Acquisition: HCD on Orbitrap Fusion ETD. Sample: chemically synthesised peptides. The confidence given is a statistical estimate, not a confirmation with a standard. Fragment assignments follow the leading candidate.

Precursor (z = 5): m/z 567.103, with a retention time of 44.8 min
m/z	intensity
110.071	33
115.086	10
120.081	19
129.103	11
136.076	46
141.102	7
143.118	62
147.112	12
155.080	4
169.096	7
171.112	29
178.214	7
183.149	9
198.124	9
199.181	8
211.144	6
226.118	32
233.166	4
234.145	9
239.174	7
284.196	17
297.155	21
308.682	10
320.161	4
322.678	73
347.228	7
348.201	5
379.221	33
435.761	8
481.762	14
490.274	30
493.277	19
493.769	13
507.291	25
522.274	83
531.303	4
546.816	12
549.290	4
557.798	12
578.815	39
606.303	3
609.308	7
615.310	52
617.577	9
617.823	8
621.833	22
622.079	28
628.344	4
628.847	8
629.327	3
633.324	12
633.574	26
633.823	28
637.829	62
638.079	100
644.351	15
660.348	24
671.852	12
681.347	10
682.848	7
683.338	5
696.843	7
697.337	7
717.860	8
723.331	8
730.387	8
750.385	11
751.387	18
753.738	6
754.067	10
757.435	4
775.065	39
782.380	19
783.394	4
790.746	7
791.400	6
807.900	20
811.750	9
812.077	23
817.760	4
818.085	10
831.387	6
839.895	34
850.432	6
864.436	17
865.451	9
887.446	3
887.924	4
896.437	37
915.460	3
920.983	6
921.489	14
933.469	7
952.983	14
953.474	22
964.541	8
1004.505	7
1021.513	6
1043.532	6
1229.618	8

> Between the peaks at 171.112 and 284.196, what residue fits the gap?
Measured gap 113.084 versus residue mass 113.084: a match to leucine or isoleucine (L/I).

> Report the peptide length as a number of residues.
Residues: 25.

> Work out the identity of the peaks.
ion	m/z
y1+	147.112
y2+	234.145
y3+	347.228
y9+	1043.532
y9++	522.274
y10++	578.815
y11++	660.348
y12++	717.860
y13++	782.380
y14++	839.895
y15++	896.437
y16++	952.983
y17++	1021.513
y17+++	681.347
y19+++	751.387
y20+++	775.065
y21+++	817.760
b2+	171.112
b3+	284.196
y1-H2O+	129.103
y9-CH4SO++	490.274
y10-CH4SO++	546.816
y11-CH4SO++	628.344
y13-CH4SO++	750.385
y14-CH4SO++	807.900
y14-NH3++	831.387
y15-CH4SO++	864.436
y15-NH3++	887.924
y16-CH4SO++	920.983
a2+	143.118
internal PQA	297.155
internal PLH	348.201
internal PQAPL	507.291
internal PQAPLH	644.351
Imm-H	110.071
Imm-Y	136.076
y21+++ 13C	818.085
y16-CH4SO++ 13C	921.489
y16++ 13C	953.474

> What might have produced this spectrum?
GIIPQAPLHLLDEDYLGQARHM(+15.99)LSK (99%)

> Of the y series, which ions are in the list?
y1, y2, y3, y9, y10, y11, y12, y13, y14, y15, y16, y17, y19, y20 and y21.

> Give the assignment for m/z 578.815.
It is y10++ at m/z 578.815: the last 10 residues (LGQARHMLSK), charge 2+.

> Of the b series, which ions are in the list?
b2 and b3.